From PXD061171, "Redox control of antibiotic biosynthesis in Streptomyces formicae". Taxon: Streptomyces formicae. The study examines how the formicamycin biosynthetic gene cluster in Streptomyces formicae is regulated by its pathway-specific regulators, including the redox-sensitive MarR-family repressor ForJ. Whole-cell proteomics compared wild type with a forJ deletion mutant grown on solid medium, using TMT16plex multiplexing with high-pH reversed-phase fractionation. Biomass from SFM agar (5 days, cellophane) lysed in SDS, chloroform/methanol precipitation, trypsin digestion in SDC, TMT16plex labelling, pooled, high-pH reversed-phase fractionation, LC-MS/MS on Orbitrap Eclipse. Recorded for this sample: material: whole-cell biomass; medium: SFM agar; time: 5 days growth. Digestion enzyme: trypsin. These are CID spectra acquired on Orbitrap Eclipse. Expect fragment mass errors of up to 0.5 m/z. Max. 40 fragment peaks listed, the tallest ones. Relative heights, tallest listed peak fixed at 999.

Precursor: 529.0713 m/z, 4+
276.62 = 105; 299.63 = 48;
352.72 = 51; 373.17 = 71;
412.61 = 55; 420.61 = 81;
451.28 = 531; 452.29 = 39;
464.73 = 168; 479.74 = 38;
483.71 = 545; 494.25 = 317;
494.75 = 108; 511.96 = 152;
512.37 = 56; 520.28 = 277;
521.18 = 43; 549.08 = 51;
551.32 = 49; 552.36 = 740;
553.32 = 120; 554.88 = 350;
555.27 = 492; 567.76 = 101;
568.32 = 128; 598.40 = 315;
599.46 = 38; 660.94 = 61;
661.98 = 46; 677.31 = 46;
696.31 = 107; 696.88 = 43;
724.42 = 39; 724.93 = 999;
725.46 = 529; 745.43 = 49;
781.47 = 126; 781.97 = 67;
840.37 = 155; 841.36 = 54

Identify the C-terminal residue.
Lysine (K)

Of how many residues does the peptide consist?
Residue count: 15.

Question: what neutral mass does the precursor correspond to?
It comes to 2112.256 Da, via (m/z − 1.00728) × 4.

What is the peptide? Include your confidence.
[TMTpro]-HGPVEVLVANAGITK[TMTpro], probability 98%

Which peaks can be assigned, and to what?
b12 2+ (724.93), y2 (552.36), y1 (451.28), b8 2+ or a3 (568.32), b13 2+ (781.47), y2 isotope (553.32), b11 2+ (696.31), y2 2+ (276.62), b10 2+ (660.94), b4-H2O (677.31), y1 isotope (452.29)

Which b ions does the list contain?
b10, b11, b12 and b13.